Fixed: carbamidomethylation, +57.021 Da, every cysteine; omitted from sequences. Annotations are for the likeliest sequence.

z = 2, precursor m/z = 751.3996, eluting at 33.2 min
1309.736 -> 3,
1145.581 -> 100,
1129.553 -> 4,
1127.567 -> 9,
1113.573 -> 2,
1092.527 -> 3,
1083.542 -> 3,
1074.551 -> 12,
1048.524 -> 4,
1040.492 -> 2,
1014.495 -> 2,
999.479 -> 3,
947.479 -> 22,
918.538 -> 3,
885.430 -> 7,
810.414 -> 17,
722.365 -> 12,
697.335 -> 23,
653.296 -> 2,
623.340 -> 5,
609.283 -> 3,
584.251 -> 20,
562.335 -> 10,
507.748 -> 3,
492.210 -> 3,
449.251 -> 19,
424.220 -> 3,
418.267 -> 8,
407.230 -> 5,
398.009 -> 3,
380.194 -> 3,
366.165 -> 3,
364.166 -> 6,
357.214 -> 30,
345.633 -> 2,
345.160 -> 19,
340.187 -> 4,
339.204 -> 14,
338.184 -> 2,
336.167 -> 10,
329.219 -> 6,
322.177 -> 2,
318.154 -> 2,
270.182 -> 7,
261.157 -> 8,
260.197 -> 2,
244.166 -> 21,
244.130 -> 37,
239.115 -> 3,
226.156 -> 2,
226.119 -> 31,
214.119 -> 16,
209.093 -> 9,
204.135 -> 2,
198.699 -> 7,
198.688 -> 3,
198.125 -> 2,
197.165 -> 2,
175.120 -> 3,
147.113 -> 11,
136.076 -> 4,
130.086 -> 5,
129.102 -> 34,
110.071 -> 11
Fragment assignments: 1145.581 is y9, 244.130 is b2, 129.102 is y1-H2O, 226.119 is b2-H2O, 357.214 is b3, 697.335 is y5, 947.479 is y7, 584.251 is y4, 449.251 is int IPTH, 810.414 is y6, 339.204 is b3-H2O, 722.365 is int PTHIIC, 147.113 is y1, 110.071 is imm H, 562.335 is int PTHII, 336.167 is int PTH, 1127.567 is y9-H2O, 261.157 is y2, 329.219 is a3, 130.086 is y1-NH3, 136.076 is imm Y, 1048.524 is y8, 340.187 is b3-NH3, 918.538 is b8, 239.115 is int TH, 424.220 is y3, 318.154 is int PTH-H2O
Proposed peptides:
  DKIPTHIICYNK (99%)
Theoretical neutral mass: 1500.7759 Da; Share of listed intensity explained: 71%; Bonds covered: 10 of 11; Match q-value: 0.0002; Order taken from the database: D1-K2

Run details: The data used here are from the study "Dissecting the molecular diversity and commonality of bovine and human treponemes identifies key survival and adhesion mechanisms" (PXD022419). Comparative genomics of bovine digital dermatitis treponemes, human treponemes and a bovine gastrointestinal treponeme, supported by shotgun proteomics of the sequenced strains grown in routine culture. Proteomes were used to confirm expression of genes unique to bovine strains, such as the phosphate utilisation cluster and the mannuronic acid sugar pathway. Sample details: organism: Treponema phagedenis; material: cell pellet. Digestion was done with trypsin. The peptides were measured on Q Exactive.